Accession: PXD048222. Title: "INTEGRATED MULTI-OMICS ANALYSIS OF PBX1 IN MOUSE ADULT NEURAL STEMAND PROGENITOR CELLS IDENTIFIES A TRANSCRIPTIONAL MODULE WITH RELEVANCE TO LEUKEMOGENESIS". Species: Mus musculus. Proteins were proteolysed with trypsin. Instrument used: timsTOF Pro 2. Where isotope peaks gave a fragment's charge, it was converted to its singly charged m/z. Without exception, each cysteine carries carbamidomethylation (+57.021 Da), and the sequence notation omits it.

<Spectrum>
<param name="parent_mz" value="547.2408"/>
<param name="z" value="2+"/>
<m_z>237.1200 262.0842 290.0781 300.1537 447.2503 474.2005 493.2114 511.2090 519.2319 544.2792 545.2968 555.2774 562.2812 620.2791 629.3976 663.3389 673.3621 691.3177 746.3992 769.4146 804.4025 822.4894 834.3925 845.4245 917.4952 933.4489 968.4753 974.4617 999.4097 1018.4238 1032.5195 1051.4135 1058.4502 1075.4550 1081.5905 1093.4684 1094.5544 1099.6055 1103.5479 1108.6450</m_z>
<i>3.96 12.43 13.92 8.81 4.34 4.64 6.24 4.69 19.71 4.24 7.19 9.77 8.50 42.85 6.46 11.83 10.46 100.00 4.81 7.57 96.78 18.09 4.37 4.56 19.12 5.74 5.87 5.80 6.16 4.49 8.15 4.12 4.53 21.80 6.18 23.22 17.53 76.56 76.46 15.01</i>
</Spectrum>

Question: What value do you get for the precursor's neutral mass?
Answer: Mass (neutral) 1092.467 Da, computed as (m/z − 1.00728) × 2.

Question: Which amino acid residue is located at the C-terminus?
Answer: Arginine [R].

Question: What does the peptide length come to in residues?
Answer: A total of 9 residues.

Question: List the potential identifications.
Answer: CELATCSPR (confidence 99%)

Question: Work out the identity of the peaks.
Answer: 691.32 is y6, 804.40 is y7, 620.28 is y5, 1093.47 is precursor, 519.23 is y4, 290.08 is b2, 262.08 is a2, 933.45 is y8, 474.20 is b4